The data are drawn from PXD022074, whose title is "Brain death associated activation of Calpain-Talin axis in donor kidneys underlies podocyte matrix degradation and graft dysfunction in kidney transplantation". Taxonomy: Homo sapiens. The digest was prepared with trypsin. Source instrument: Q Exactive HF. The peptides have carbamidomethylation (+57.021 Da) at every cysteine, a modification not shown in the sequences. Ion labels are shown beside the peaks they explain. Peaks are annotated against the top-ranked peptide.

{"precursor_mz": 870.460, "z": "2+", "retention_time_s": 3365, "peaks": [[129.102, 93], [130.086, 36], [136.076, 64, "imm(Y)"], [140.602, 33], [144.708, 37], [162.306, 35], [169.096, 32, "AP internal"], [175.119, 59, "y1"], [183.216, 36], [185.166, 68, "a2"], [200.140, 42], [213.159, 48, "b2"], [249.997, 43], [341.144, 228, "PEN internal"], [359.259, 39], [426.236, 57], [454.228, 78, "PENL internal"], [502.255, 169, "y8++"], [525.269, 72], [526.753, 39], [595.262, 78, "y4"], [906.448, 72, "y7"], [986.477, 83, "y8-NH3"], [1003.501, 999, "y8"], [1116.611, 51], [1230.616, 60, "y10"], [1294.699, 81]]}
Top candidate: VIAPENLPPLTPYCR (strong)
Cleavages seen: 6 of 14; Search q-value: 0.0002; Protein's organism: Homo sapiens; Measured neutral mass: 1738.905 Da; Stretches of unproven order: V1-I2, A3-E5, N6-L7, P9-T11, P12-C14